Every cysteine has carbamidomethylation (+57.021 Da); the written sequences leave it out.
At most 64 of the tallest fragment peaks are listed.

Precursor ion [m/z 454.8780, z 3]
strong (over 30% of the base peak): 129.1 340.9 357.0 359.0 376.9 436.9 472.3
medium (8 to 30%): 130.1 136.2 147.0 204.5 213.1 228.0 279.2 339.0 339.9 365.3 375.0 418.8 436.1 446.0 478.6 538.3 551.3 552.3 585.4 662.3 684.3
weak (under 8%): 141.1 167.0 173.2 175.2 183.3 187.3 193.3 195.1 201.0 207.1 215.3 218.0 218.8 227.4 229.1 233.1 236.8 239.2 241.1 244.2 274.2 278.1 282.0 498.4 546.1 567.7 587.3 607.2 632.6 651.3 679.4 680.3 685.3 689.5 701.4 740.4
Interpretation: VKEDPDQGESMK (confidence 0.99)
Elemental formula: C55H91N15O23S; Calculated mass: 1361.6133 Da; Precursor mass error: -0.8 ppm; From protein: Glycosyltransferase 8 domain-containing protein 1 (GLT8D1, Q68CQ7); Residues: 137-148; Taxon: Homo sapiens; Order not shown by the fragments: V1-K2, E3-D4, P5-D6, G8-E9
Peak assignments:
129.1 y1-H2O
147.0 y1
228.0 b2
278.1 y2
365.3 y3
446.0 y8++
472.3 b4
551.3 y5
552.3 y5 isotope
662.3 y6-NH3
679.4 y6
684.3 b6

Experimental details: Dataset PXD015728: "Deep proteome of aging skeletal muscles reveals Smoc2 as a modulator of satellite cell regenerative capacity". This sample is of Homo sapiens origin. Enzymatic digestion was performed using trypsin. Acquisition instrument: Orbitrap Fusion Lumos. The fragment scans are low resolution (about ±0.5 m/z).